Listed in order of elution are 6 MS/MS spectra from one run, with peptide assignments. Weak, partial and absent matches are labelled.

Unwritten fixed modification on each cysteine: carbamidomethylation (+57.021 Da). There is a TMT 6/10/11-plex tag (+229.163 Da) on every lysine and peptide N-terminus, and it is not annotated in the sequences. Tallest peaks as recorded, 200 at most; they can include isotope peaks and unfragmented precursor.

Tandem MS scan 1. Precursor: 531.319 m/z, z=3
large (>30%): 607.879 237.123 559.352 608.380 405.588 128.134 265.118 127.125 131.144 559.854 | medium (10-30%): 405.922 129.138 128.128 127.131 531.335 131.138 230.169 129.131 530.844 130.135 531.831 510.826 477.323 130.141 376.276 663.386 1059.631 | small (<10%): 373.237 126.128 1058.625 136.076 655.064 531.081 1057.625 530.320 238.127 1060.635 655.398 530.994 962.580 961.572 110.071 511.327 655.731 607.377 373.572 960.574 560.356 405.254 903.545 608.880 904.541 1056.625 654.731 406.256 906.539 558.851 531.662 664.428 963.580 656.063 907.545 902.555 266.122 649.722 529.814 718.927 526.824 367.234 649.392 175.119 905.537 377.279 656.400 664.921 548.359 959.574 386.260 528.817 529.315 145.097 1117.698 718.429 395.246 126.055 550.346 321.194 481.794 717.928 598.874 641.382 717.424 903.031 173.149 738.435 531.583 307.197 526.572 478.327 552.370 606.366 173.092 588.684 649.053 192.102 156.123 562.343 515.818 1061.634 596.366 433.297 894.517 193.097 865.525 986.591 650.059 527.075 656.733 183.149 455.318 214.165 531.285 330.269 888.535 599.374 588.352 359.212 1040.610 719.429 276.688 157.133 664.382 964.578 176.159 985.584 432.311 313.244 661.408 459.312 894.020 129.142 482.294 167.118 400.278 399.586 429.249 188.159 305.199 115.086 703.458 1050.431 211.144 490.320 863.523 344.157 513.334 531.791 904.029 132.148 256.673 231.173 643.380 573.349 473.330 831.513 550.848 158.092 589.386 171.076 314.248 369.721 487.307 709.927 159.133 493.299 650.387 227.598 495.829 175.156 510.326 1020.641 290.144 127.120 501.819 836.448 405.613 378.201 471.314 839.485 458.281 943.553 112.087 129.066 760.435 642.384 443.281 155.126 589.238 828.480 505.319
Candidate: NMPKASEK
Probability: 0.40
Neutral mass: 1590.935 Da
Ion assignments: 376.276 [y1 +K]; 505.319 [y2 +E]; 663.386 [y4 +AS]; 1020.641 [y5 +K]; 510.826 [y5²⁺]; 1117.698 [y6 +P]; 559.352 [y6²⁺]; 373.237 [y6³⁺]; 487.307 [y2-H2O]; 501.819 [y5-H2O²⁺]; 550.346 [y6-H2O²⁺]; 230.169 [intact tag]; 126.128 [reporter]; 127.120 [reporter]; 127.125 [reporter]; 127.131 [reporter]; 128.128 [reporter]; 128.134 [reporter]; 129.131 [reporter]; 129.138 [reporter]; 129.142 [reporter]; 130.135 [reporter]; 130.141 [reporter]; 131.138 [reporter]; 131.144 [reporter]; 132.148 [reporter isotope]; 231.173 [intact tag isotope]; 373.572 [y6³⁺ isotope]; 377.279 [y1 isotope]; 511.327 [y5²⁺ isotope]; 550.848 [y6-H2O²⁺ isotope]; 559.854 [y6²⁺ isotope]; 560.356 [y6²⁺ 2nd isotope]

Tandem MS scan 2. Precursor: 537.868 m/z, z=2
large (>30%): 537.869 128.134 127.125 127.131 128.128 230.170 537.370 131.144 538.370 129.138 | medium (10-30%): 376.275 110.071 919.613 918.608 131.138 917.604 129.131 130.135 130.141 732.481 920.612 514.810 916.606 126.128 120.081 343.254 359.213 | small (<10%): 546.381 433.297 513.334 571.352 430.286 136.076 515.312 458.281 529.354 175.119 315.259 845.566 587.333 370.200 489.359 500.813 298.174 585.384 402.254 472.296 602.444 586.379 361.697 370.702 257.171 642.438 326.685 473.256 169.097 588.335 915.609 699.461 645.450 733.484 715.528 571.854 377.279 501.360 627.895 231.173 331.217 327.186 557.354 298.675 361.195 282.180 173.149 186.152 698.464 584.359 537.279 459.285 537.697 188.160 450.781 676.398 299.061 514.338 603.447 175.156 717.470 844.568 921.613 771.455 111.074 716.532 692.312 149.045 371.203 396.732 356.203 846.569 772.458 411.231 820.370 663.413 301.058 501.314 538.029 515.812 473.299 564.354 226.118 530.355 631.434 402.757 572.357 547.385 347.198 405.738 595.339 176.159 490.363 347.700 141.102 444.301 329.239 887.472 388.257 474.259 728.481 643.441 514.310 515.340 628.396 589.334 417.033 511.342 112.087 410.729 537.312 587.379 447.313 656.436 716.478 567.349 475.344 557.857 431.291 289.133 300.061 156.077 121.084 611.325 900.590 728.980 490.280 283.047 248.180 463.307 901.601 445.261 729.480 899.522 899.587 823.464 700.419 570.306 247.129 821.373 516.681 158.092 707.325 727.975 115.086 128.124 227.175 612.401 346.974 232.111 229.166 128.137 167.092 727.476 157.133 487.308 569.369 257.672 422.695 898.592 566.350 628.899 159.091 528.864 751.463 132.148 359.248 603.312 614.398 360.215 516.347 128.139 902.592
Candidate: no confident match
Neutral mass: 1073.721 Da

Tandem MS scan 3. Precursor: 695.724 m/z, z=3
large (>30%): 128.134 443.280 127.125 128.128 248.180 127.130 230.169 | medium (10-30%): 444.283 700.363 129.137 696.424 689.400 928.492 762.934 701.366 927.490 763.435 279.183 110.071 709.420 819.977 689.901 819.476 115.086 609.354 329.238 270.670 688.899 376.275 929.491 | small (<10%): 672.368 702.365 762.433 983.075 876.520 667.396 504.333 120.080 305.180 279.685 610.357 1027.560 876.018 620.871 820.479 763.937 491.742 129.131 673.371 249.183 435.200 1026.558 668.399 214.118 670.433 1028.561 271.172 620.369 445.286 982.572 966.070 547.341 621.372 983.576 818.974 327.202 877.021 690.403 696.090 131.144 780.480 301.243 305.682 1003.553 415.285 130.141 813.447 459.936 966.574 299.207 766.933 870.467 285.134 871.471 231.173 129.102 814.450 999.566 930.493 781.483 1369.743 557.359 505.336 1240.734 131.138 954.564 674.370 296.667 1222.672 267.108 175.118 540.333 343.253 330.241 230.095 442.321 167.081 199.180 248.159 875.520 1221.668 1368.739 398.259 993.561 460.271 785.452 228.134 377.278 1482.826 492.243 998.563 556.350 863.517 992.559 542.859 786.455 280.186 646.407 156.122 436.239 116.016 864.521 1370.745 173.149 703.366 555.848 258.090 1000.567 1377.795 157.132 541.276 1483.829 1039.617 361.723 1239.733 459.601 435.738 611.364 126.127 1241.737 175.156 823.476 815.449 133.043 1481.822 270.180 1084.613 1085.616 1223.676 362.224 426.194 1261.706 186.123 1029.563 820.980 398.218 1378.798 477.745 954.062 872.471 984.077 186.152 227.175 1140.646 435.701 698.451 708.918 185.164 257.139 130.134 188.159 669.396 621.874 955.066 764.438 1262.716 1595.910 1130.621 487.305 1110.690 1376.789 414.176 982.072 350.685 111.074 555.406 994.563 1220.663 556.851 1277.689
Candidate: unknown
Neutral mass: 2084.150 Da

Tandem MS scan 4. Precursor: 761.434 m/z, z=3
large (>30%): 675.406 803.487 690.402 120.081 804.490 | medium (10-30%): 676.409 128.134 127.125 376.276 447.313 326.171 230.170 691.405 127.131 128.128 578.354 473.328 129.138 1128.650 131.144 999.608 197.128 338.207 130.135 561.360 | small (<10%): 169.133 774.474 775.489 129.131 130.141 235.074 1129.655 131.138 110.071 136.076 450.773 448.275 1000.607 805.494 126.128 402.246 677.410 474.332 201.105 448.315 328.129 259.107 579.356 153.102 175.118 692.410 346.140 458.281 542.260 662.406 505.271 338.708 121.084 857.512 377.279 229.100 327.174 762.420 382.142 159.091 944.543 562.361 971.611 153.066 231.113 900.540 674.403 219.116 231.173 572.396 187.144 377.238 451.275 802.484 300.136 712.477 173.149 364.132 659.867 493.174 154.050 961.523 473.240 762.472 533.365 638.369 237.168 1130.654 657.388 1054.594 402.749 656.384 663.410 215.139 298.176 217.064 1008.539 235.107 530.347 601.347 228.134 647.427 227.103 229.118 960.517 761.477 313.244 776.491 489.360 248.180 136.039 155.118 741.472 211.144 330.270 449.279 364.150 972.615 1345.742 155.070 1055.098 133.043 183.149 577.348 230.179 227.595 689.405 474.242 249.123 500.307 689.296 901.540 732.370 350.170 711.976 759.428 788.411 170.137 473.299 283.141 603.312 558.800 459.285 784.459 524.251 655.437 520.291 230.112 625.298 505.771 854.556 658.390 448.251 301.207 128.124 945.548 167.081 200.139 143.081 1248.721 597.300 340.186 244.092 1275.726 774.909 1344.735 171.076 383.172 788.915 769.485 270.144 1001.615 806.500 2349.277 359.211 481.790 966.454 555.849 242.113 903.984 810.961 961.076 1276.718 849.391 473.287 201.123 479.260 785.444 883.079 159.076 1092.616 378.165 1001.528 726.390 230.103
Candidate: none found
Neutral mass: 2281.280 Da

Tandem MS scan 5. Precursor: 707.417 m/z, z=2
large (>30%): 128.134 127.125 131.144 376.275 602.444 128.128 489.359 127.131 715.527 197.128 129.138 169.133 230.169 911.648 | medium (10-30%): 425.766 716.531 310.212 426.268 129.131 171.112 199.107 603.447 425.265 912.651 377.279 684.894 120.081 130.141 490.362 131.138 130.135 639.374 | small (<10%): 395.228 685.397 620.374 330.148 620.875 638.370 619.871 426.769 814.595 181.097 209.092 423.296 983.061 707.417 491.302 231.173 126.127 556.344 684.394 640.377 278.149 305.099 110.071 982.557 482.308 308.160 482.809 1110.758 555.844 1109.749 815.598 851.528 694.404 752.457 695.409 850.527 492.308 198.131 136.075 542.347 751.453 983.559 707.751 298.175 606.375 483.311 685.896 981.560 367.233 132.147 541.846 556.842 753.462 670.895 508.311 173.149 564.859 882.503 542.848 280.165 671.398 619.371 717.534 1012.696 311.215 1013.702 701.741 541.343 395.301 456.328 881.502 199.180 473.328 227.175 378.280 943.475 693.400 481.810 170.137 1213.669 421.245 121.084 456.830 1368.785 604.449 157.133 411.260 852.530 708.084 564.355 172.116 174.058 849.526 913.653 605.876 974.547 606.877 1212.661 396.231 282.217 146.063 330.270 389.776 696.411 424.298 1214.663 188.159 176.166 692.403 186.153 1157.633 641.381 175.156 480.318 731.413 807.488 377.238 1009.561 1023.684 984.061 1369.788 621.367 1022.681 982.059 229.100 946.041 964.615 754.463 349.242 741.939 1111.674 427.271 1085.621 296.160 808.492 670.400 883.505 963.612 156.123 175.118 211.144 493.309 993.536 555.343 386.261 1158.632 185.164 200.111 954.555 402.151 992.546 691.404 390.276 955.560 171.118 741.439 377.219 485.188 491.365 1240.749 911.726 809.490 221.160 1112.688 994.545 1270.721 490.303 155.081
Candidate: not identified
Neutral mass: 1412.819 Da

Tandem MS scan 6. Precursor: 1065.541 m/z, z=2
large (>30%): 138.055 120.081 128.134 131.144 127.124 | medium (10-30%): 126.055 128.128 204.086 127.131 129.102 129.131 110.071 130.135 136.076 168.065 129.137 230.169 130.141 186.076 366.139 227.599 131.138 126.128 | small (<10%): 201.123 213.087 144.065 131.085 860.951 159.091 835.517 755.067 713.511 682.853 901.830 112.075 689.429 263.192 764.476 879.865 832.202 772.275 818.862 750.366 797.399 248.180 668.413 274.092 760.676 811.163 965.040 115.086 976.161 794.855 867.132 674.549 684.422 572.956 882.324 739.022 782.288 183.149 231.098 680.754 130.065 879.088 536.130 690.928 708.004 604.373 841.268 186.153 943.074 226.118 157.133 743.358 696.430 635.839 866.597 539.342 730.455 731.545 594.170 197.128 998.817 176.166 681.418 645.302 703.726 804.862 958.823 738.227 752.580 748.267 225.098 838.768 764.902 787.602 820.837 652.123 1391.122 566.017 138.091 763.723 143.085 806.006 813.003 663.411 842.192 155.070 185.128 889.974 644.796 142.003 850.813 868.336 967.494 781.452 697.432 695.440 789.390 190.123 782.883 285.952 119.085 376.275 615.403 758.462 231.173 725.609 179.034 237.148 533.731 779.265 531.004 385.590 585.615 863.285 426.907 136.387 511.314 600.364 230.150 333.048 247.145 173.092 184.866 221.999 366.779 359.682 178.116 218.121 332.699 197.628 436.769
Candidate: not identified
Neutral mass: 2129.067 Da

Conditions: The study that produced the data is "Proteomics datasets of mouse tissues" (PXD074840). Sample species: Mus musculus. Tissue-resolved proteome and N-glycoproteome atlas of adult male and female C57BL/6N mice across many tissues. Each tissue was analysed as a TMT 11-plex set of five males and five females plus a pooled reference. Experimental condition: strain: C57BL/6N; sex: male and female mixed in TMT set. Proteolysis was carried out with trypsin. Fragmentation was carried out by HCD, with Orbitrap Exploris 240 as the instrument.